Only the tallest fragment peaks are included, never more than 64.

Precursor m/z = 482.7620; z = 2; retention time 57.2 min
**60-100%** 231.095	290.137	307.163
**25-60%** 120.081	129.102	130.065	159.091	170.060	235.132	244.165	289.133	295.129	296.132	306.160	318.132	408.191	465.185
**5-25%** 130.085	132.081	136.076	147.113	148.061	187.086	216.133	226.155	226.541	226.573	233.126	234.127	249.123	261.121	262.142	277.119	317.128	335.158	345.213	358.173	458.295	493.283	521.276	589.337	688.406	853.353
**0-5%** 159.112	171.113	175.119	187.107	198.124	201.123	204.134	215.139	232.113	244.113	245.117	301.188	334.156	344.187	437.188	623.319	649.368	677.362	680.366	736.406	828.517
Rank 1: EFVMITPK
Probability: 90%
Modifications: none; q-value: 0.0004; Organism: Fervidobacterium pennivorans; Neutral mass: 963.509 Da
Marked peaks:
ion	m/z
imm. F	120.081
y1-H2O+	129.102
y1-NH3+	130.085
y1+	147.113
y2-H2O+	226.155
y2+	244.165
a2+	249.123
b2+	277.119
y3+	345.213
b3-H2O+	358.173
y4+	458.295
y5+	589.337
y6+	688.406

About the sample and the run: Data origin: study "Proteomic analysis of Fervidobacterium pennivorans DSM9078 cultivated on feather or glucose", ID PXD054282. Sample origin: Fervidobacterium pennivorans DSM 9078. Proteins were extracted by bead-beating, briefly run into SDS-PAGE as a single band, alkylated and digested with trypsin. Peptides were analysed on an Orbitrap Exploris 480 in data-dependent mode and quantified by spectral counting. The sample: strain: DSM 9078; genome: CP003260. Proteins were cut into peptides with trypsin. Measured on Orbitrap Exploris 480.